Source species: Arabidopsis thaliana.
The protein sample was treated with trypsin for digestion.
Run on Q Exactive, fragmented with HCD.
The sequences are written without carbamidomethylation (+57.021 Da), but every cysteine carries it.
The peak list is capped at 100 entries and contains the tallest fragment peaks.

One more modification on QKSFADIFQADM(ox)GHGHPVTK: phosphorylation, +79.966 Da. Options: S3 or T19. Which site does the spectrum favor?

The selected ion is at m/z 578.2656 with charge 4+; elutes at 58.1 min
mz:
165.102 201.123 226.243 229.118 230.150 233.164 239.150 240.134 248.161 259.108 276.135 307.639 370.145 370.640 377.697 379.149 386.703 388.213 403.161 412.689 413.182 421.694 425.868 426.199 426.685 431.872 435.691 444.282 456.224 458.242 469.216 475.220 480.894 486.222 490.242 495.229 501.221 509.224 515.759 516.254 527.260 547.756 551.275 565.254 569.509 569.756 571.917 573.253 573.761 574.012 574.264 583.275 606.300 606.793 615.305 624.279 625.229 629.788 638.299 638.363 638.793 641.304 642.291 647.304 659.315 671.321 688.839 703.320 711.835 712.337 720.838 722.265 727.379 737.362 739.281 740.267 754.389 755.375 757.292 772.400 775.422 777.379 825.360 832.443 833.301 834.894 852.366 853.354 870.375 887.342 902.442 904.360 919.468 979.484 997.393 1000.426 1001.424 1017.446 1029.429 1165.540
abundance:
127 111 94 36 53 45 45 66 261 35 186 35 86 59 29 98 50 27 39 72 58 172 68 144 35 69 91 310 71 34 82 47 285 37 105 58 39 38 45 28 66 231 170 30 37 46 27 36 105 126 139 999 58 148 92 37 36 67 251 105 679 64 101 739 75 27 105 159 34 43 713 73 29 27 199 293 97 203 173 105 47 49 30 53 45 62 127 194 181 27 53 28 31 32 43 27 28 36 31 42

It sits on S3: QKS(ph)FADIFQADM(ox)GHGHPVTK. S3 accounts for y(11)++ at 583.275, y(12)++ at 647.304 and y(13)++ at 720.838, which T19 cannot do.

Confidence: 99%
Peak labels:
int(VT) 201.123
int(DI) 229.118
y(2)-H2O 230.150
b(2)-H2O 239.150
b(2)-NH3 240.134
y(2) 248.161
int(FQ) 276.135
b(6)-H2O++ 370.145
b(6)-NH3++ 370.640
b(6)++ 379.149
b(7)-H3PO4++ 386.703
y(7)++ 388.213
b(7)-H2O++ 426.685
y(12)+++ 431.872
b(7)++ 435.691
y(4) 444.282
y(9)-CH4SO++ 458.242
y(13)+++ 480.894
y(9)++ 490.242
b(8)++ 509.224
y(10)-CH4SO++ 515.759
y(10)++ 547.756
y(11)-CH4SO++ 551.275
b(9)++ 573.253
parent-H2O++++ 573.761
parent-NH3++++ 574.012
y(11)-H2O++ 574.264
y(11)++ 583.275
y(12)-CH4SO++ 615.305
y(12)-H2O++ 638.299
y(6) 638.363
y(12)-NH3++ 638.793
y(12)++ 647.304
b(6)-H3PO4 659.315
y(13)-CH4SO++ 688.839
y(13)-H2O++ 711.835
y(13)-H2O++ isotope 712.337
y(13)++ 720.838
b(6)-H2O 739.281
b(6)-NH3 740.267
b(6) 757.292
b(7)-H3PO4 772.400
y(7) 775.422
y(14)++ 777.379
y(8) 832.443
y(15)++ 834.894
b(7)-H2O 852.366
b(7)-NH3 853.354
b(7) 870.375
b(8)-H3PO4 919.468
y(9) 979.484
b(8)-NH3 1000.426
b(8)-NH3 isotope 1001.424
b(8) 1017.446
y(11) 1165.540